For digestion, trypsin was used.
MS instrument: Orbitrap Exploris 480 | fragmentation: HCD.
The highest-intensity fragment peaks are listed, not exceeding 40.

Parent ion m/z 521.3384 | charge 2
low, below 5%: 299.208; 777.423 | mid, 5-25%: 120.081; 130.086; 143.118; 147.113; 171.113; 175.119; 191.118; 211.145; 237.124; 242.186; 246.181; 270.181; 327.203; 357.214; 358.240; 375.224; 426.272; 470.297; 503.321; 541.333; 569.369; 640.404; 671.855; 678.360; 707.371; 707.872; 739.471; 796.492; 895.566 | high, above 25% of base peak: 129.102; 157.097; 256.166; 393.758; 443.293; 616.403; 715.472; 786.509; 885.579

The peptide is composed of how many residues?
Residue count: 10.

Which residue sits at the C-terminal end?
Residue: lysine (K).

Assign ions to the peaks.
129.102 a2 | 130.086 y1-NH3 | 143.118 internal VA-CO | 147.113 y1 | 157.097 b2 | 171.113 internal VA | 242.186 internal LK | 246.181 y2 | 256.166 b3 | 270.181 internal VVA | 299.208 a4 | 327.203 b4 | 357.214 y3-H2O | 358.240 y6^2 | 375.224 y3 | 393.758 y7^2 | 426.272 b5 | 443.293 y8^2 | 470.297 internal VLKE | 503.321 y4 | 616.403 y5 | 715.472 y6 | 786.509 y7 | 796.492 b8 | 885.579 y8 | 895.566 b9

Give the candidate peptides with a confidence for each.
GVVAVLKEVK - 0.99

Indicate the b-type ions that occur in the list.
b2, b3, b4, b5, b8 and b9.

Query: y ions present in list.
y1, y2, y3, y4, y5, y6, y7 and y8.

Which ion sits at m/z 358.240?
Ion: y6^2. m/z: 358.240. Corresponds to the last 6 residues (VLKEVK), charge 2+.